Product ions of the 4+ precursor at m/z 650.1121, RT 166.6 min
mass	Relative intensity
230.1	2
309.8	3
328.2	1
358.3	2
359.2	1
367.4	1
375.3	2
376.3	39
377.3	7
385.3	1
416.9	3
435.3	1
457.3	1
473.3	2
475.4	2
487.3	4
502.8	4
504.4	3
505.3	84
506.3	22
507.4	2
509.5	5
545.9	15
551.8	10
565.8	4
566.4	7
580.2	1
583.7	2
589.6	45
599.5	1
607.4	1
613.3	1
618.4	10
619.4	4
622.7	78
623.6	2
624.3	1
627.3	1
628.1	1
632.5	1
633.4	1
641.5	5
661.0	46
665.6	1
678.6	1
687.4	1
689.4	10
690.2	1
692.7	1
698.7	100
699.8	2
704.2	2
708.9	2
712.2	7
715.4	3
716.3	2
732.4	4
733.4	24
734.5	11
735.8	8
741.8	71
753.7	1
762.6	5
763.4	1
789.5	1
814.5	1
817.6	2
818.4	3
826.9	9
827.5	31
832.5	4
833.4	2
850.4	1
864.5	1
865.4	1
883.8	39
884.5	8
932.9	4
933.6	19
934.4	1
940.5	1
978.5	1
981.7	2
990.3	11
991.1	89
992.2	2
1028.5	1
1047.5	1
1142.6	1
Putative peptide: [TMT6plex]-HHISIAEIYETELVDIEK[TMT6plex]
Estimated probability: 0.99
Lower-ranked matches: none close
Modifications: a TMT 6/10/11-plex tag on the N-terminus and a TMT 6/10/11-plex tag on K18; Monoisotopic mass: 2596.4154 Da; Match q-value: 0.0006; Taxon: Homo sapiens
Marked peaks:
376.3  y1
377.3  y1 13C
416.9  y5++
473.3  y6++
487.3  y2-H2O
504.4  b2
505.3  y2
506.3  y2 13C
509.5  b7++
545.9  b12-H2O+++
551.8  b12+++
565.8  b8++
589.6  b13+++ or a3
618.4  y3
619.4  y3 13C
622.7  b14+++
661.0  b15+++
698.7  b16+++
712.2  b10++
715.4  y4-H2O
716.3  y4-H2O 13C
733.4  y4
741.8  b17+++
762.6  b11++
826.9  b12++
832.5  y5
833.4  y5 13C
883.8  b13++
932.9  b14++
990.3  b15++
991.1  y15++

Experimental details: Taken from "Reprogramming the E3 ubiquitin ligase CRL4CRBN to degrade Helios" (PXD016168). Species: Homo sapiens. Sample details: run type: fraction series; strain: Jurkat; material: cells; health: T-cell acute lymphoblastic leukemia cell line; time: 4 hours; tmt channels: vehicle (DMSO) x3, ALV1 1 µM, ALV2 1 µM; fraction: 2. Peptides were generated by digestion with trypsin. Spectra were recorded on Orbitrap Fusion Lumos using CID fragmentation. Expect fragment mass errors of up to 0.5 m/z.